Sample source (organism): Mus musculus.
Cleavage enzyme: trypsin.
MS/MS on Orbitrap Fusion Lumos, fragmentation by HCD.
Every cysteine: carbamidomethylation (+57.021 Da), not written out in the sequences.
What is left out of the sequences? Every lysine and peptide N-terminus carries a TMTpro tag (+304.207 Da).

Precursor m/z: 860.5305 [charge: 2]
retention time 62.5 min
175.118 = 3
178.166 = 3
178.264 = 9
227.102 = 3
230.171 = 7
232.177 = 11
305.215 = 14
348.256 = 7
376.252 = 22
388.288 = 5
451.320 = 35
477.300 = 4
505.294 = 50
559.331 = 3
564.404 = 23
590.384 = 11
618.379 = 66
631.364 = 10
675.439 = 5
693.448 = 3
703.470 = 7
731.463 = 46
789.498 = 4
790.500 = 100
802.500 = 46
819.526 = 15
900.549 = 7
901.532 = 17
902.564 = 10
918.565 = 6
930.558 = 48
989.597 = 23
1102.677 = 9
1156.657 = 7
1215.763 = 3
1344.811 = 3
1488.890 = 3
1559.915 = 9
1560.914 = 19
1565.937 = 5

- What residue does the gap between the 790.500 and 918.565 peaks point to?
  A gap of 128.065 fits glutamine (Q), residue mass 128.059.

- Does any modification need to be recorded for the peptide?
  Modifications to report: none.

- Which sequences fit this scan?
  - AELIAQPELK (high)

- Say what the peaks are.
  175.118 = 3 ?
178.166 = 3 ?
178.264 = 9 ?
227.102 = 3 int(PE)
230.171 = 7 ?
232.177 = 11 ?
305.215 = 14 intact tag
348.256 = 7 a1+
376.252 = 22 b1+
388.288 = 5 ?
451.320 = 35 y1+
477.300 = 4 a2+
505.294 = 50 b2+
559.331 = 3 ?
564.404 = 23 y2+
590.384 = 11 a3+
618.379 = 66 b3+
631.364 = 10 ?
675.439 = 5 y3-H2O+
693.448 = 3 y3+
703.470 = 7 a4+
731.463 = 46 b4+
789.498 = 4 ?
790.500 = 100 y4+
802.500 = 46 b5+
819.526 = 15 ?
900.549 = 7 y5-H2O+
901.532 = 17 y5-NH3+
902.564 = 10 a6+
918.565 = 6 y5+
930.558 = 48 b6+
989.597 = 23 y6+
1102.677 = 9 y7+
1156.657 = 7 b8+
1215.763 = 3 y8+
1344.811 = 3 y9+
1488.890 = 3 ?
1559.915 = 9 ?
1560.914 = 19 ?
1565.937 = 5 ?